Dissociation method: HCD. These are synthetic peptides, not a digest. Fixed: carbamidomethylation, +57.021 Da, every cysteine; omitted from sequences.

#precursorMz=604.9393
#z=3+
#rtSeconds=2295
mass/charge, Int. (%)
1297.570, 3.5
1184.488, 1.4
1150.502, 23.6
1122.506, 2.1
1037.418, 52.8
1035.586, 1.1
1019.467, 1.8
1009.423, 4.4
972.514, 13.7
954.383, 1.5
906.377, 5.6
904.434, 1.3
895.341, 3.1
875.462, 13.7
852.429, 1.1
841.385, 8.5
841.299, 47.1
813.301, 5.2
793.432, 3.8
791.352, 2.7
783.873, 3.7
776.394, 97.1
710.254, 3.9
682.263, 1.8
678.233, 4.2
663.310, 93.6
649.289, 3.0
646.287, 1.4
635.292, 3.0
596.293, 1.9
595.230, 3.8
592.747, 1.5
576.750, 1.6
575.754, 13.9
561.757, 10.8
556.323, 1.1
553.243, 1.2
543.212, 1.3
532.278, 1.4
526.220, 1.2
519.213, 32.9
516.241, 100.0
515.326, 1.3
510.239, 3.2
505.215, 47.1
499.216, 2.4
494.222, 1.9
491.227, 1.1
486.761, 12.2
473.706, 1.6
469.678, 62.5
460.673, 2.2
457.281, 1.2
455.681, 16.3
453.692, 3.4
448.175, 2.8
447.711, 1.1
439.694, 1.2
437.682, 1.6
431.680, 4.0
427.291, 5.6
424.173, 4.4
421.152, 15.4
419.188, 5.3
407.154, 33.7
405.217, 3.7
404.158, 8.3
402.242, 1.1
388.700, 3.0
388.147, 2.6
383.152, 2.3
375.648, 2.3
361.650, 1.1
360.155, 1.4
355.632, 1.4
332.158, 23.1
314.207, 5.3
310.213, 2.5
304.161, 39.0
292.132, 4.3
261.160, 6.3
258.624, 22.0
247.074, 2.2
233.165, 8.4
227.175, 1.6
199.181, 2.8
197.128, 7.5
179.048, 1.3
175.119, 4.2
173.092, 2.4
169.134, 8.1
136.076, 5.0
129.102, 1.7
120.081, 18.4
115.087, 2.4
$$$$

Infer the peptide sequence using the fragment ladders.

The neutral mass of the precursor (m/z 604.9393, 3+) is 1811.796 Da.

Reading the y ions from the C-terminus, with water plus a proton (19.018) as the start:
y1 175.119: +156.101 = R
y2 304.161: +129.042 = E
y3 419.188: +115.027 = D
y4 516.241: +97.053 = P
y5 663.310: +147.069 = F
y6 776.394: +113.084 = L/I
y7 875.462: +99.068 = V
y8 972.514: +97.052 = P
What is left from the last y ion to MH+: 840.29 = a gap that this step does not resolve

Reading from the N-terminal end, the b series starts at a proton (1.007):
b2 247.074: +246.067 = a mass that would fit D + M
b 678.233: +431.159 = a gap that this step does not resolve
b 841.299: +163.066 = Y
b 1037.418: +196.119 = a mass that would fit P + V
b 1150.502: +113.084 = L/I
b 1297.570: +147.068 = F

The steps fix (246.067 Da)(431.159 Da)YPVLFPDER, where a mass stands for residues that they leave open. I and L are not distinguished.

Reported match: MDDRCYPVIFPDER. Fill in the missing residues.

- MD: calculated 246.067, observed 246.067
- DRC(+57.02): calculated 431.159, observed 431.159
The whole peptide comes to 1811.797 Da, against 1811.796 measured.

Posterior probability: 99%
Peak labels:
  120.081 Imm-F
  136.076 Imm-Y
  169.134 int. PV-CO
  175.119 y1
  197.128 int. PV
  233.165 int. IF-CO
  247.074 b2
  258.624 y4++
  261.160 int. IF
  304.161 y2
  310.213 int. PVI
  332.158 y5++
  360.155 int. FPD
  388.700 y6++
  419.188 y3
  421.152 b6++
  457.281 int. PVIF
  460.673 b7-H2O++
  469.678 b7++
  486.761 y8++
  499.216 y4-NH3
  516.241 y4
  519.213 b8++
  575.754 b9++
  595.230 int. DRCY
  646.287 y5-NH3
  649.289 b10++
  663.310 y5
  678.233 b5
  776.394 y6
  783.873 y12++
  813.301 a6
  841.299 b6
  841.385 y13++
  875.462 y7
  972.514 y8
  1009.423 a8
  1037.418 b8
  1122.506 a9
  1150.502 b9
  1297.570 b10